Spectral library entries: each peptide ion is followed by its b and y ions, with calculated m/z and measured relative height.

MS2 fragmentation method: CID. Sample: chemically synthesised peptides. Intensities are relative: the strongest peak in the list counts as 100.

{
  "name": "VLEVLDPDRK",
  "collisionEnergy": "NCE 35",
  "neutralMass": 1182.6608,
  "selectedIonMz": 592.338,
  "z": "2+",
  "moz": [213.160, 303.214, 342.202, 421.740, 441.271, 486.261, 515.294, 519.285, 542.803, 554.355, 630.321, 669.382, 743.405, 842.473, 881.461, 971.516, 1037.563],
  "y": [12, 19, 20, 4, 16, 27, 100, 3, 10, 10, 28, 42, 33, 18, 9, 18, 5],
  "assignment": ["b2", "y2", "b3", "y7^2", "b4", "y8^2", "y4", "b9^2", "y9^2", "b5", "y5", "b6", "y6", "y7", "b8", "y8", "b9"]
}

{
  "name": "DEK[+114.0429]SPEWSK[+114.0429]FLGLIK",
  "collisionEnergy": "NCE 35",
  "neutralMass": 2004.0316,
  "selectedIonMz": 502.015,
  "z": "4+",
  "moz": [147.113, 187.144, 215.655, 244.111, 245.077, 260.197, 272.197, 287.627, 311.536, 336.153, 340.546, 345.731, 373.281, 400.675, 402.573, 430.302, 439.202, 445.587, 466.800, 477.938, 487.215, 488.225, 493.714, 510.316, 525.919, 537.230, 543.386, 544.927, 574.247, 582.621, 587.661, 603.356, 620.316, 630.676, 658.299, 667.877, 671.299, 690.455, 716.403, 731.833, 759.919, 788.376, 800.342, 816.886, 873.428],
  "y": [6, 2, 2, 8, 31, 12, 12, 7, 2, 4, 2, 8, 13, 29, 21, 89, 12, 14, 20, 58, 35, 30, 63, 8, 33, 6, 26, 8, 19, 17, 100, 35, 3, 5, 14, 9, 4, 23, 48, 24, 16, 4, 7, 3, 9],
  "assignment": ["y1", "y3^2", "y4^2", "b3^2", "b2", "y2", "y5^2", "b4^2", "y7^3", "b5^2", "y8^3", "y6^2", "y3", "b6^2", "y9^3", "y4", "b9^3", "y10^3", "y7^2", "y11^3", "b3", "b10^3", "b7^2", "y8^2", "b11^3", "b8^2", "y5", "b12^3", "b4", "b13^3", "y13^3", "y9^2", "b14^3", "y14^3", "b9^2", "y10^2", "b5", "y6", "y11^2", "b10^2", "y12^2", "b11^2", "b6", "b12^2", "b13^2"]
}

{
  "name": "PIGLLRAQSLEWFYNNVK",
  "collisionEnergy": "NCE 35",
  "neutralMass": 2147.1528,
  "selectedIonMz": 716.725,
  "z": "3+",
  "moz": [211.144, 268.166, 360.224, 381.250, 425.269, 468.785, 474.267, 485.743, 494.334, 525.327, 589.848, 606.806, 637.330, 650.435, 682.888, 756.422, 784.399, 827.920, 837.954, 849.531, 884.462, 894.975, 936.562, 941.005, 951.997, 969.515, 970.478, 1001.531, 1026.057, 1049.647, 1099.521, 1178.689],
  "y": [1, 1, 2, 3, 2, 4, 4, 5, 2, 4, 16, 2, 18, 3, 10, 7, 19, 6, 2, 4, 14, 2, 4, 3, 5, 100, 47, 6, 14, 3, 8, 8],
  "assignment": ["b2", "b3", "y3", "b4", "b8^2", "b9^2", "y4", "y7^2", "b5", "b10^2", "b11^2", "y9^2", "y5", "b6", "b12^2", "b13^2", "y6", "y13^2", "b14^2", "b8", "y14^2", "b15^2", "b9", "y15^2", "b16^2", "y16^2", "y7", "b17^2", "y17^2", "b10", "y8", "b11"]
}

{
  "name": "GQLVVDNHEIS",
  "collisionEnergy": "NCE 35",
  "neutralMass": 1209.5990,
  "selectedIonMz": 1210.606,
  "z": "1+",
  "moz": [485.235, 599.278, 714.305, 813.374, 863.437, 912.442, 992.480, 1025.526, 1105.564],
  "y": [2, 4, 5, 6, 17, 3, 54, 3, 100],
  "assignment": ["y4", "y5", "y6", "y7", "b8", "y8", "b9", "y9", "b10"]
}

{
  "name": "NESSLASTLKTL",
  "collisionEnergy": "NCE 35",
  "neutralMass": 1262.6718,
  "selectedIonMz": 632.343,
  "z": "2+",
  "moz": [233.150, 244.093, 331.125, 361.245, 418.157, 467.284, 474.329, 510.800, 516.272, 531.241, 566.796, 575.376, 602.278, 662.408, 689.310, 733.445, 790.358, 846.529, 903.442, 933.562, 1020.594, 1031.537, 1132.584],
  "y": [41, 17, 5, 19, 2, 2, 10, 3, 14, 11, 100, 21, 22, 28, 6, 24, 5, 9, 41, 15, 39, 74, 13],
  "assignment": ["y2", "b2", "b3", "y3", "b4", "y9^2", "y4", "y10^2", "b10^2", "b5", "b11^2", "y5", "b6", "y6", "b7", "y7", "b8", "y8", "b9", "y9", "y10", "b10", "b11"]
}

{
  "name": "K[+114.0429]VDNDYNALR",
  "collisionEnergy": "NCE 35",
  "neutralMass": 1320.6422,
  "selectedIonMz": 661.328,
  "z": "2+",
  "moz": [288.203, 342.214, 359.240, 457.241, 473.283, 517.731, 571.283, 636.346, 686.310, 751.373, 849.374, 865.416, 963.417, 980.443, 1034.454, 1079.512, 1147.538],
  "y": [6, 16, 7, 11, 12, 2, 5, 27, 9, 15, 4, 23, 7, 100, 3, 8, 6],
  "assignment": ["y2", "b2", "y3", "b3", "y4", "b8^2", "b4", "y5", "b5", "y6", "b6", "y7", "b7", "y8", "b8", "y9", "b9"]
}